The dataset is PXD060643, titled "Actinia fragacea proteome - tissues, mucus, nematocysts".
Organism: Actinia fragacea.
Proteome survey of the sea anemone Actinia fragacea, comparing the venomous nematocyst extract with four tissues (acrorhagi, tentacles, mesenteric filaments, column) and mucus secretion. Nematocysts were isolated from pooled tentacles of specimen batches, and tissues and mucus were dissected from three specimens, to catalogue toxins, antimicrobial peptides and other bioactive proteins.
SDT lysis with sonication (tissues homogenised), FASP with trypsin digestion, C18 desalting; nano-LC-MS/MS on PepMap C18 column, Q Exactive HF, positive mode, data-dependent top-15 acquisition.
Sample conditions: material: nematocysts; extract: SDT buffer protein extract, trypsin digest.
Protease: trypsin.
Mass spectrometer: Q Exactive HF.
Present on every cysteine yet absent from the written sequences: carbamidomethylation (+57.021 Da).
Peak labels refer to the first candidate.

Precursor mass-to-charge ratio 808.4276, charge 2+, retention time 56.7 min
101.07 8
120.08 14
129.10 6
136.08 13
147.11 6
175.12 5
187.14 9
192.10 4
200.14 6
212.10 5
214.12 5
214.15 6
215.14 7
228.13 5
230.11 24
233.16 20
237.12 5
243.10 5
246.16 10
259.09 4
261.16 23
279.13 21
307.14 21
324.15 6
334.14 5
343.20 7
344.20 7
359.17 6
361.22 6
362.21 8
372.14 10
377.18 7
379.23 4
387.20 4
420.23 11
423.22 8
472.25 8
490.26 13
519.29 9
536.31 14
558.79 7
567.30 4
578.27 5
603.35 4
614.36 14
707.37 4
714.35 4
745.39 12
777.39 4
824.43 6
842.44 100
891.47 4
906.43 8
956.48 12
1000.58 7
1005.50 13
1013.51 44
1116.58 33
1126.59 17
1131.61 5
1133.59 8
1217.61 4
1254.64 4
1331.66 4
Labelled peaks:
101.07  imm(Q)
120.08  imm(F)
129.10  y1-H2O
147.11  y1
212.10  internal NP
230.11  internal TQ
233.16  a2
261.16  b2
307.14  y2
324.15  internal PPE
343.20  internal TQI
344.20  b3-H2O
359.17  internal FTQ-H2O
362.21  b3
377.18  internal FTQ
420.23  y3
423.22  internal PPEV
472.25  b4-H2O
490.26  b4
519.29  y4
536.31  internal PPEVI
603.35  b5
745.39  y6
824.43  y7-H2O
842.44  y7
956.48  y8
1013.51  y9
1126.59  y10
1254.64  y11
Leading candidate: LFTQIGNPPEVICK
Est. probability: 99%
Modified residues: only the fixed ones
Precursor error: -2.1 ppm
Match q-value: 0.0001
Order not shown by the fragments: L1-F2, P9-E10